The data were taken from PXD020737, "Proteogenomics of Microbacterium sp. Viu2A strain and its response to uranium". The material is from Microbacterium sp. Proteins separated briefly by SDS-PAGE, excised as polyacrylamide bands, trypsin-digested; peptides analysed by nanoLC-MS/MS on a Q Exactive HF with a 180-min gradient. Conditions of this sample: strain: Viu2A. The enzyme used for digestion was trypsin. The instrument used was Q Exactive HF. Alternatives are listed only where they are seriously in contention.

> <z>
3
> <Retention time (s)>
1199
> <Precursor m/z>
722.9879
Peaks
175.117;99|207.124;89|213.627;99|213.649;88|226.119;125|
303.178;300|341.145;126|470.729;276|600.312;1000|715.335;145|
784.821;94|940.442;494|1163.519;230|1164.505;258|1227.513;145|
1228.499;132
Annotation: 600.312 -> y6 | 940.442 -> y9 | 303.178 -> y3 | 470.729 -> y9++ | 1227.513 -> b10 | 715.335 -> y7 | 341.145 -> internal-PQD | 226.119 -> internal-PQ | 175.117 -> y1
Peptide: M[Oxidation]DENTERTPHPQDPAEGAR, good, 90%
PTMs: oxidation on M1; Elemental formula: C86H135N29O35S; Calculated mass: 2165.9396 Da; Bonds covered: 5 of 18; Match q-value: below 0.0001; Observed mass: 2165.942 Da; Stretches of unproven order: M1-H10, P11-Q12, P14-E16, G17-A18